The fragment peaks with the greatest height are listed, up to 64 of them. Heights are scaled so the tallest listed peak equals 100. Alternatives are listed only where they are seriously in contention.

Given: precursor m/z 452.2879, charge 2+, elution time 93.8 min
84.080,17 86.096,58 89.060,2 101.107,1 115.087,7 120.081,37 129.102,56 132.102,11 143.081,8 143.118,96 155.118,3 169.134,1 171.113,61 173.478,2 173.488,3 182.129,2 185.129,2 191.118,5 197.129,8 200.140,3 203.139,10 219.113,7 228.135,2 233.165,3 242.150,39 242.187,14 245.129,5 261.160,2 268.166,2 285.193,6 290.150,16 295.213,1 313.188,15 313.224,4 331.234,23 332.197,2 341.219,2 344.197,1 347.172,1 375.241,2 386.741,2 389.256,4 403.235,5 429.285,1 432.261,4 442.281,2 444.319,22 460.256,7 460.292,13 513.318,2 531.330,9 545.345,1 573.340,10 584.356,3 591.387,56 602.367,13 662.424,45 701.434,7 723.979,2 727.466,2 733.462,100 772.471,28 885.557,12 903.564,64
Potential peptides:
1) GLAAFLKAI | 99%
Formula: C44H74N10O10; Calculated monoisotopic mass: 902.5589 Da; Error: +2.6 ppm; Cleavages seen: 7 of 8; Residues the ladder does not order: G1-L2
Peak labels: 84.080 K-NH3 immonium, 86.096 L/I immonium, 101.107 K immonium, 115.087 int AA-CO, 120.081 F immonium, 132.102 y1, 143.081 int AA, 143.118 a2, 171.113 b2, 185.129 y2-H2O, 191.118 int AF-CO, 200.140 int KA, 203.139 y2, 219.113 int AF, 233.165 int FL-CO, 242.150 b3, 242.187 int LK, 261.160 int FL, 285.193 a4, 290.150 int AAF, 313.188 b4, 313.224 y3-H2O, 331.234 y3, 332.197 int AFL, 386.741 b8++, 389.256 int FLK, 403.235 int LAAF, 432.261 a5, 444.319 y4, 460.256 b5, 460.292 int AFLK, 545.345 a6, 573.340 b6, 591.387 y5, 662.424 y6, 701.434 b7, 733.462 y7, 772.471 b8, 903.564 prec

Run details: The sample comes from Homo sapiens. Conditions of this sample: run type: fraction series; strain: SK-N-MC expressing HLA-A*02:01; material: cells; health: Ewing sarcoma; treatment: untreated; extract: HLA class I peptides (bb7.2 immunoprecipitation); fraction: 6. Enzyme field: none; sample not digested. Instrument of acquisition: Orbitrap Fusion.